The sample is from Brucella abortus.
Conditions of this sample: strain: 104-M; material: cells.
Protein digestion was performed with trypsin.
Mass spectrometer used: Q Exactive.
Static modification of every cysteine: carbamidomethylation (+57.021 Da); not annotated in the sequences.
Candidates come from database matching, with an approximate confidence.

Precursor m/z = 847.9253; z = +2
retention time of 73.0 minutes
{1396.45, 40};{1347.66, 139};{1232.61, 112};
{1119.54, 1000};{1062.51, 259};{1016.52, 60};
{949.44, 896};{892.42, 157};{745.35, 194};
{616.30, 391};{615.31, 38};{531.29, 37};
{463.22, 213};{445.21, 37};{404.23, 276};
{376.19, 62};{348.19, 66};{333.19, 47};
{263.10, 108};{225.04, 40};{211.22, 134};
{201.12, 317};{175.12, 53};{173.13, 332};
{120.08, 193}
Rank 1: SLFDIGLGFEPDATGR
Reliability: 99%
Elemental formula: C76H115N19O25
Precursor mass error: +2.9 ppm
Share of listed intensity explained: 94%
Cleavages seen: 12 of 15
Protein match: RfbE, O-antigen export system ATP-binding protein RfbE (rfbE, Q57EK6)
Position in protein: 98-113
Organism: Brucella abortus
Order taken from the database: S1-L2, P11-D12, T14-G15
Ions assigned:
{1396.45, 40} <unknown>;{1347.66, 139} <y13>;{1232.61, 112} <y12>;
{1119.54, 1000} <y11>;{1062.51, 259} <y10>;{1016.52, 60} <unknown>;
{949.44, 896} <y9>;{892.42, 157} <y8>;{745.35, 194} <y7>;
{616.30, 391} <y6>;{615.31, 38} <b6-H2O>;{531.29, 37} <unknown>;
{463.22, 213} <b4>;{445.21, 37} <b4-H2O>;{404.23, 276} <y4>;
{376.19, 62} <internal-LFD>;{348.19, 66} <b3>;{333.19, 47} <y3>;
{263.10, 108} <internal-FD>;{225.04, 40} <unknown>;{211.22, 134} <unknown>;
{201.12, 317} <b2>;{175.12, 53} <y1>;{173.13, 332} <a2>;
{120.08, 193} <imm F>